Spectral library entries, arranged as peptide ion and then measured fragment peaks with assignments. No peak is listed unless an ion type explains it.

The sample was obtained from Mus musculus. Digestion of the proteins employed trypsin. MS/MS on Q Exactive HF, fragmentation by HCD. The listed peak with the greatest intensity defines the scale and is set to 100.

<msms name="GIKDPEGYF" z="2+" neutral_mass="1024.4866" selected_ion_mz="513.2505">
<mz>120.08 136.08 143.12 166.09 171.11 199.11 227.10 244.13 284.12 329.15 399.15 414.23 419.19 447.19 612.26 697.35 855.39</mz>
<intensity>100 92 48 48 9 5 8 10 11 5 6 9 8 5 6 8 5</intensity>
<label>"immonium F" "immonium Y" "a2" "y1" "b2" "b4-NH3^2+" "PE internal" "KD internal" "PEG internal" "y2" "DPEG internal" "b4" "y7-H2O^2+" "PEGY internal" "y5" "b7" "y7"</label>
</msms>
Conf.: fairly high, 95%

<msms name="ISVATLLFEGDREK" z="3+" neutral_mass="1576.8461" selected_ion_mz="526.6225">
<mz>120.08 129.10 130.09 147.11 173.13 183.11 201.12 258.14 432.26 454.27 604.31 733.35 880.42 993.50 1106.59</mz>
<intensity>100 40 20 25 46 15 45 20 19 18 42 36 67 47 14</intensity>
<label>"immonium F" "y1-H2O" "y1-NH3" "y1" "a2" "b2-H2O" "b2" "y2-H2O" "y3" "b5-H2O" "y5" "y6" "y7" "y8" "y9"</label>
</msms>
Conf.: high, 98%

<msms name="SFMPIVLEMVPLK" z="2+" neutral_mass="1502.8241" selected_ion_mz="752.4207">
<mz>120.08 129.10 130.09 147.11 183.15 207.11 211.14 235.11 260.20 310.21 357.25 374.17 423.29 456.32 473.24 552.34 569.85 587.36 683.38 716.40 829.48 928.56 1041.64 1138.69</mz>
<intensity>31 11 6 13 62 100 41 45 5 22 59 5 6 7 8 10 5 5 20 7 18 19 5 15</intensity>
<label>"immonium F" "y1-H2O" "y1-NH3" "y1" "PI-CO internal" "a2" "PI internal" "b2" "y2" "PIV internal" "y3" "LEM internal" "PIVL internal" "y4" "VLEM internal" "PIVLE internal" "y10^2+" "y5" "PIVLEM internal" "y6" "y7" "y8" "y9" "y10"</label>
</msms>
Conf.: high, 99%